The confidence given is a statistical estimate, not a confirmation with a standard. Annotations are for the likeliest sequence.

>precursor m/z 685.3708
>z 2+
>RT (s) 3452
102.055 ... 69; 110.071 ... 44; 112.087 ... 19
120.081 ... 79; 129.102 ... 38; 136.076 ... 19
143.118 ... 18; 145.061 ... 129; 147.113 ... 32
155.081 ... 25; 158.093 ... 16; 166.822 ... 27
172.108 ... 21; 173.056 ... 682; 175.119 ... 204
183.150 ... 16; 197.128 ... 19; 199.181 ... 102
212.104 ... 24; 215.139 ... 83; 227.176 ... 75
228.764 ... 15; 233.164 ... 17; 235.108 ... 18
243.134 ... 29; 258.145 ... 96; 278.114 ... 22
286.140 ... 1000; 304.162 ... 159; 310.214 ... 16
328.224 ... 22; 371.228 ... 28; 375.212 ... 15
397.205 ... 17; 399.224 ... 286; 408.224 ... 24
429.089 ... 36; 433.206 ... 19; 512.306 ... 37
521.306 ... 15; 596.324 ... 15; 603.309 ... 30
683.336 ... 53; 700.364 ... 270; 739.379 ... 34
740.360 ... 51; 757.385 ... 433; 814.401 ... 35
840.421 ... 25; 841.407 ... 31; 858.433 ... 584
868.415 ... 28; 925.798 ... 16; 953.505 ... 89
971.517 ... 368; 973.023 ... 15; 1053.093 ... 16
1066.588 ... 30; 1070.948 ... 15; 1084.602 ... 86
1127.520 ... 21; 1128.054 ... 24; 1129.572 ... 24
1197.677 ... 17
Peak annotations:
| m/z | ion |
|---|---|
| 175.119 | y(1) +R |
| 304.162 | y(2) +E |
| 433.206 | y(3) +E |
| 603.309 | y(5) +GL |
| 700.364 | y(6) +P |
| 757.385 | y(7) +G |
| 858.433 | y(8) +T |
| 971.517 | y(9) +L |
| 1084.602 | y(10) +L |
| 1197.677 | y(11) +L |
| 173.056 | b(1) +[+43.0058]-E |
| 286.140 | b(2) +L |
| 399.224 | b(3) +L |
| 512.306 | b(4) +L |
| 1066.588 | b(10) |
| 158.093 | y(1)-17 |
| 683.336 | y(6)-17 |
| 739.379 | y(7)-18 |
| 740.360 | y(7)-17 |
| 840.421 | y(8)-18 |
| 841.407 | y(8)-17 |
| 953.505 | y(9)-18 |
| 145.061 | a(1) |
| 258.145 | a(2) |
| 371.228 | a(3) |
| 155.081 | int GP |
| 197.128 | int LT-18 |
| 199.181 | int LL-28 |
| 212.104 | int GPG |
| 215.139 | int LT |
| 227.176 | int LL |
| 243.134 | int LE |
| 310.214 | int LLT-18 |
| 328.224 | int LLT |
| 102.055 | E immonium |
| 112.087 | R-17 immonium |
Match: [+43.0058]-ELLLTGPGLEER
Match probability: 99%
Elemental formula: C59H100N16O21
Monoisotopic mass: 1368.7249 Da
Matched intensity: 88%
Bonds covered: 10 of 11

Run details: Sample organism: Homo sapiens. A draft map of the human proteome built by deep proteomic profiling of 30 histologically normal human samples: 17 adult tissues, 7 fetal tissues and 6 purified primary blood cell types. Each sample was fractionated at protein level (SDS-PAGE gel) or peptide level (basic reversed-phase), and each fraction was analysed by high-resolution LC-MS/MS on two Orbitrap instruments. Experimental condition: clinical group: histologically normal; time: adult; material: CD4+ T cells; extract: basic reversed-phase peptide fractionation; method: basic reversed-phase fractionation, LTQ Orbitrap Velos; fraction: 04. Peptides were generated by digestion with trypsin. These are HCD spectra.